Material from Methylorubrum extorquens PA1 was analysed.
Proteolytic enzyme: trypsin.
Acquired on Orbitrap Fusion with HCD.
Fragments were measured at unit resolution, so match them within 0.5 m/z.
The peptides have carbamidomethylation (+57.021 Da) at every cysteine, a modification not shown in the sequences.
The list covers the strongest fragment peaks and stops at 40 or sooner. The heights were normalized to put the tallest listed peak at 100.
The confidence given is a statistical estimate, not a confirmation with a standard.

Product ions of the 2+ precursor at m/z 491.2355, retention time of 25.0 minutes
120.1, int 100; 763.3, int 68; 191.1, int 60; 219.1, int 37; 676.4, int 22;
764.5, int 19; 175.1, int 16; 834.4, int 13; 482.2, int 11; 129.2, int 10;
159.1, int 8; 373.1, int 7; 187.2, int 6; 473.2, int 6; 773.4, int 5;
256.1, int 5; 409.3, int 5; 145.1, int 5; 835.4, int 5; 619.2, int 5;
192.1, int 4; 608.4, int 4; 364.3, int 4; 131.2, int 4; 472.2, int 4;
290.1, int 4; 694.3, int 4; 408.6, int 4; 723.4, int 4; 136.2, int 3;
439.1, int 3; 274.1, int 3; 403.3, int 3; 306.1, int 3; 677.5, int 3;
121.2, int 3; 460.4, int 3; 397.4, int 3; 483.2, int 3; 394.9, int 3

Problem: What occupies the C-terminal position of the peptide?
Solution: R, arginine.

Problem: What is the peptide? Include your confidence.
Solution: FASGESLDR (very high)

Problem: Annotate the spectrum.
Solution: 175.1 (y1); 290.1 (y2); 403.3 (y3); 676.4 (y6); 763.3 (y7); 834.4 (y8); 219.1 (b2); 306.1 (b3); 473.2 (y4-NH3); 191.1 (a2); 482.2 (p-H2O^2); 677.5 (y6 M+1); 764.5 (y7 M+1); 835.4 (y8 M+1)

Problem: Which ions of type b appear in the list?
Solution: b2 and b3.

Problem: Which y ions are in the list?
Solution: y1, y2, y3, y6, y7 and y8.

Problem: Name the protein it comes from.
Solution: Putative hydrolase (TK0001_1400, A0A1P8QPI9), residues 54 to 62; it is shared, with other genes numbering 2.

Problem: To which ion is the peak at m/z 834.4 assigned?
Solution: It is y8 at m/z 834.4: the last 8 residues (ASGESLDR), charge 1+.